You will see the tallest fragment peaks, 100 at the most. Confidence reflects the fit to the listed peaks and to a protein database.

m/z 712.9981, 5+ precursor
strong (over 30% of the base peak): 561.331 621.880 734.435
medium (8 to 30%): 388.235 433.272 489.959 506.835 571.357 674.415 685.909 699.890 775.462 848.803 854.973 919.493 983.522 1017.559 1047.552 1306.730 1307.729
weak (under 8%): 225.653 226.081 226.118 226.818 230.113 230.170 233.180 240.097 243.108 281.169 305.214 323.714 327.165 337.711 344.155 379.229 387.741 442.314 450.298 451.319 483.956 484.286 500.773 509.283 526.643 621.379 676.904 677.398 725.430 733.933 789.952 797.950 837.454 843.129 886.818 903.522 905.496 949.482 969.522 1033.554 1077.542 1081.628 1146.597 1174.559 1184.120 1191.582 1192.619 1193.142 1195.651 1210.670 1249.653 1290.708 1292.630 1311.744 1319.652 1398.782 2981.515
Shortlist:
  (tmtpro)-QQITQNPQRPVNEQQPQTEEK(tmtpro)K(tmtpro) (confidence 99%)
Modified residues: a TMTpro tag on the N-terminus, a TMTpro tag on K21 and a TMTpro tag on K22 | Elemental formula: C134[13C]21H257N39[15N]6O49 | Precursor error: +0.4 ppm | Bonds covered: 18 of 21 | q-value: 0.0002 | Species: Bdellovibrio bacteriovorus | Measured neutral mass: 3559.954 Da | Order not shown by the fragments: P7-R9, P10-V11
Fragment annotation:
734.44 y7(2+)
621.88 y5(2+)
561.33 b2
983.52 b14(2+)
489.96 y7(3+)
919.49 b13(2+)
674.42 b3
1047.55 b15(2+)
433.27 b1
506.84 y3(2+)
571.36 y4(2+)
685.91 y6(2+)
699.89 b9(2+)
775.46 b4
848.80 y16(3+)
854.97 b12(2+)
1017.56 b6
797.95 b11(2+)
451.32 y1
789.95 y8-NH3(2+)
677.40 y6-NH3(2+)
226.12 PQ internal
442.31 y2(2+)
725.43 y7-H2O(2+)
903.52 b5
305.21 intact tag
230.11 TQ internal
886.82 y17(3+)
676.90 y6-H2O(2+)
344.16 TQN internal
327.17 PQT internal
243.11 QN internal
1398.78 b9

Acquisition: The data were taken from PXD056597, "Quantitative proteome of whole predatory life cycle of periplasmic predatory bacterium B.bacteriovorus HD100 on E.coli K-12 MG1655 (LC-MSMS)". Source species: Bdellovibrio bacteriovorus HD100. Conditions of this sample: strain: HD100 and K-12 MG1655; material: cell pellet; genotype: wild type; medium: Ca/HEPES buffer. enzyme=trypsin. The data come from Orbitrap Fusion Lumos.